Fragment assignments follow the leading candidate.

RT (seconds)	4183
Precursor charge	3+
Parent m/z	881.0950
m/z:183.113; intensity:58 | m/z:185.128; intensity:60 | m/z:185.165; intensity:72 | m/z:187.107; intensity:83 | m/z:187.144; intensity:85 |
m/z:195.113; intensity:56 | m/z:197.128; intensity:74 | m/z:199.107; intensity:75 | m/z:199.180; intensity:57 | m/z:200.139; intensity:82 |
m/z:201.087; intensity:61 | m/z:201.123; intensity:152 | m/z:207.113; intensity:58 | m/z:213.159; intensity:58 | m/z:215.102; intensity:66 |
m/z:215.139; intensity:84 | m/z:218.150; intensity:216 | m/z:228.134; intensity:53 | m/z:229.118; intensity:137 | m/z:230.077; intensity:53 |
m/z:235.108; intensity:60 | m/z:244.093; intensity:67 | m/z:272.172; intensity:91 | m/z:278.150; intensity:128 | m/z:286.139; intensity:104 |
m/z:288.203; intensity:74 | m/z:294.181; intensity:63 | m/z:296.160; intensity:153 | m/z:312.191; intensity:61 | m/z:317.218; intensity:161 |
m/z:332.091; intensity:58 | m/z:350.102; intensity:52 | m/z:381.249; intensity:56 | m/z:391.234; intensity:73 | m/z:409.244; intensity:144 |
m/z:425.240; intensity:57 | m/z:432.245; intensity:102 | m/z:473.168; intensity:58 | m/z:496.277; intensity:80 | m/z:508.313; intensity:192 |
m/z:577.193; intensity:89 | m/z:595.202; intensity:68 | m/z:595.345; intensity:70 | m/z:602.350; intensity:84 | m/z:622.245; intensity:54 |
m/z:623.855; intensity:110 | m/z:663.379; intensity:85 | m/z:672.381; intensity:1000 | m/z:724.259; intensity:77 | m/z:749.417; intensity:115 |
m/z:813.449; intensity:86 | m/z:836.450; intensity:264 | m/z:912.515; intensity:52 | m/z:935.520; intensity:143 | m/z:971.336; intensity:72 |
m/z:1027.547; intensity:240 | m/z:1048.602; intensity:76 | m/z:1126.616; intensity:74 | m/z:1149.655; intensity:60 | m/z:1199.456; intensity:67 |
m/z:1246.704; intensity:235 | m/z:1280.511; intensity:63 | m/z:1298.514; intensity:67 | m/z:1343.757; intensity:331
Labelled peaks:
185.165: internal LV-CO
187.107: internal VS
187.144: internal TL-CO
195.113: internal PP
197.128: internal VP
199.107: internal PT
200.139: y2-H2O
201.123: y2-NH3
207.113: internal SF-CO
213.159: internal LV
215.102: internal DV
215.139: internal TL
218.150: y2
229.118: internal DI
230.077: internal ND
235.108: internal SF
278.150: internal PPT-H2O
286.139: internal AVD
294.181: internal VPP
296.160: internal PPT
312.191: internal PTL
317.218: y3
332.091: b3-H2O
350.102: b3
409.244: internal PPTL
425.240: internal IDVP
432.245: y4
508.313: internal PPTLV
577.193: b6-H2O
595.202: b6
595.345: internal PPTLVS
602.350: y6
623.855: y12^2
663.379: y13-H2O^2
672.381: y13^2
724.259: b7-H2O
749.417: y7
836.450: y8
935.520: y9
971.336: b9
1048.602: y10
1149.655: y11
1199.456: b11
1246.704: y12
1280.511: b12-H2O
1298.514: b12
1343.757: y13
First choice: DSM[+15.9949]SGTFNDIDVPPTLVSFAVDVAK (confidence 0.99)
Modifications: oxidation on M3 | Precursor mass error: +0.1 ppm | Cleavages seen: 15 of 24 | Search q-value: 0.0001 | Order taken from the database: D1-M3, S4-T6, F7-D9, I10-D11, A20-V21, A24-K25

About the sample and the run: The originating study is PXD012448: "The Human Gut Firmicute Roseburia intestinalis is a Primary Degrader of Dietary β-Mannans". The biological source of the sample is Roseburia intestinalis L1-82. Sample conditions: strain: L1-82; genome: PRJNA30005; medium: YCFA with 0.5% glucose; time: mid-exponential phase. The proteins underwent trypsin digestion. Precursors were fragmented using HCD; instrument: Q Exactive.